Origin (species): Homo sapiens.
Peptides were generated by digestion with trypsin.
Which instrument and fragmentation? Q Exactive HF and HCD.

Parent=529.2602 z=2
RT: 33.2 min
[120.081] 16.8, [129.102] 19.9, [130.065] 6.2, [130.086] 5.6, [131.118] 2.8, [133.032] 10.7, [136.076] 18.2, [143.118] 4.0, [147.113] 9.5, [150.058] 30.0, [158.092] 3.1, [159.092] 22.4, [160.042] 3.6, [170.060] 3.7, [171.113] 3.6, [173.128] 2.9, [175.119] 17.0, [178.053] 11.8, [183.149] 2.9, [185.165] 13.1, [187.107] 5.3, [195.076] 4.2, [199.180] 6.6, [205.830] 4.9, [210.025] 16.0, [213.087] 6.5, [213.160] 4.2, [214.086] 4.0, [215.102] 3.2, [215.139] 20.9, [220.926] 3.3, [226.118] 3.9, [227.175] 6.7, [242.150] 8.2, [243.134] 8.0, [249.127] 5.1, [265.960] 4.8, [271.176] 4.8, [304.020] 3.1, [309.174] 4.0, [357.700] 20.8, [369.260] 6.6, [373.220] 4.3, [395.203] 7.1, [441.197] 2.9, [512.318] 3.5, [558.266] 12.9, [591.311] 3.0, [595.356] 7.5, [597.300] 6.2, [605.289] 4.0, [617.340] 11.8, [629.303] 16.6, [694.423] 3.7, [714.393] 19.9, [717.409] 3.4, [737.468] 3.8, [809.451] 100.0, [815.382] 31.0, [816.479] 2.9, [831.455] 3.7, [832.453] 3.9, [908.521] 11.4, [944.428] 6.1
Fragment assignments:
175.12: y1
395.20: y3
558.27: y4
629.30: y5
815.38: y6
944.43: y7
243.13: b2
158.09: y1-NH3
215.14: a2
136.08: imm Y
159.09: imm W
Shortlist:
1. LEWAYGYR [99%]
Calculated mass: 1056.5029 Da | Bonds covered: 6 of 7 | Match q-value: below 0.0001